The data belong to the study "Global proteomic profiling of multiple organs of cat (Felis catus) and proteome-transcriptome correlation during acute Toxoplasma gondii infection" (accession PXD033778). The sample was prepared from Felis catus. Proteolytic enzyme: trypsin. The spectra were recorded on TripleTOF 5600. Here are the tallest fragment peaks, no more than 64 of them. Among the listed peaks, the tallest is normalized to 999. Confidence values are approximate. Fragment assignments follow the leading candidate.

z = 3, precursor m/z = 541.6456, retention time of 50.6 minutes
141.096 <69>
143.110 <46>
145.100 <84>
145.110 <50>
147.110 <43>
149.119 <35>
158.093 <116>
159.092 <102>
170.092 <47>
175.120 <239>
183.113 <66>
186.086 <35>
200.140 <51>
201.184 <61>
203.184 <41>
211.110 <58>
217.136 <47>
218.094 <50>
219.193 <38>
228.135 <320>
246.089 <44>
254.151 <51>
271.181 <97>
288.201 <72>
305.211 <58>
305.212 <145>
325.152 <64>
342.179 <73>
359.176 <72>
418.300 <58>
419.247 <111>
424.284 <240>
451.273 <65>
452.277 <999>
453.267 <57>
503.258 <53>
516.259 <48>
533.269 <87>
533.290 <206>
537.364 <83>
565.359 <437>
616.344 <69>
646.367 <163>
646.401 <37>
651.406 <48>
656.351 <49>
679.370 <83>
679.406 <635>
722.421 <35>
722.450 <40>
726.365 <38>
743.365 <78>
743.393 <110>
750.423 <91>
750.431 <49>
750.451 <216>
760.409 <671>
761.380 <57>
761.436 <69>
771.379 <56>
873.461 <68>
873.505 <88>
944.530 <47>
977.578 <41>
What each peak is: 158.093 -> y1-NH3 | 175.120 -> y1 | 186.086 -> int. NA | 200.140 -> int. LN-CO | 218.094 -> int. NM-CO | 228.135 -> int. LN | 246.089 -> int. NM | 271.181 -> y2-NH3 | 288.201 -> y2 | 305.212 -> cleaved tag | 342.179 -> int. NLN | 359.176 -> int. LNM | 419.247 -> y3 | 424.284 -> a1 | 452.277 -> b1 | 516.259 -> y4-NH3 | 533.290 -> y4 | 537.364 -> a2 | 565.359 -> b2 | 646.367 -> y5 | 651.406 -> a3 | 679.406 -> b3 | 722.450 -> a4 | 743.393 -> y6-NH3 | 750.451 -> b4 | 760.409 -> y6 | 873.505 -> y7 | 944.530 -> y8 | 977.578 -> b6
Possible sequences:
- [iTRAQ8plex]-FLNALNLNMIR | 0.99
PTMs: an iTRAQ 8-plex tag on the N-terminus | Molecular formula: C66[13C]7H123N20[15N]O18S | Calculated mass: 1621.9281 Da | Precursor mass error: -8.1 ppm | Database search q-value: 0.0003